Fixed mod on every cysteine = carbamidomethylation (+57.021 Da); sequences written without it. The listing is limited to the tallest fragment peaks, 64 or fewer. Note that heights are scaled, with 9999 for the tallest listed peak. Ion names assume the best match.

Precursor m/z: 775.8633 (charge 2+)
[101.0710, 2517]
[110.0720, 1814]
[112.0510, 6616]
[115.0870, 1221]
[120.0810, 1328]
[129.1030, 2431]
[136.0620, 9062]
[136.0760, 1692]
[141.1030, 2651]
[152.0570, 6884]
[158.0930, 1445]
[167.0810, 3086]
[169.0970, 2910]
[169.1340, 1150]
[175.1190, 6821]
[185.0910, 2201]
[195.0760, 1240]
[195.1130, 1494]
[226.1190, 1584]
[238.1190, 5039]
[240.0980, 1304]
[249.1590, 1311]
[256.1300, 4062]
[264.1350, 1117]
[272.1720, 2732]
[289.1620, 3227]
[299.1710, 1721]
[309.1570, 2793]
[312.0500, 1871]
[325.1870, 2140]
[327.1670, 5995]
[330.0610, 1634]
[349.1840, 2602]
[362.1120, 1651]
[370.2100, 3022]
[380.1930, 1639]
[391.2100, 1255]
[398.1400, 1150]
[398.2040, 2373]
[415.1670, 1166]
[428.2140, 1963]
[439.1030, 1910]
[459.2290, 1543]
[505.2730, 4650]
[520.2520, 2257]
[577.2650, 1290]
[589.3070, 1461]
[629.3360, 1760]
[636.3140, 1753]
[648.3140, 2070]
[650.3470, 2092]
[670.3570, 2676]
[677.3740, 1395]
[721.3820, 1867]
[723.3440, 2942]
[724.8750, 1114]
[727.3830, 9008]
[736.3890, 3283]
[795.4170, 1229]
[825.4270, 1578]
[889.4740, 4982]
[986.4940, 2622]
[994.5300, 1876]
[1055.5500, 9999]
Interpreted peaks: y11-H3PO4 1055.5500, y1 175.1190, b4 327.1670, b3-H2O 238.1190, y9 889.4740, b3 256.1300, a5 370.2100, b2 169.0970, b4-H2O 309.1570, a2 141.1030, b5 398.2040, y6 650.3470, y7 721.3820, a4 299.1710, int. PS(+79.97)P 362.1120, b5-H2O 380.1930, y1-NH3 158.0930, y11^2 577.2650
Best match: APSAAPS(+79.97)PAASSTSLR
Match confidence: near certain
Calculated monoisotopic mass: 1549.7138 Da; Error: -1.1 ppm; Explained intensity: 36%; Bond coverage: 8 of 15; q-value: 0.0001; Taxon: Neurospora crassa

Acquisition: Sample organism: Neurospora crassa. Sample conditions: strain: FGSC 2489; genotype: wild type; medium: Vogel's salts, pre-grown on 2% sucrose; treatment: D-glucose; dose: 2 mM; time: 2 minute; extract: IMAC phosphopeptide enrichment. Protease: trypsin. Tandem mass spectra were obtained on Q Exactive.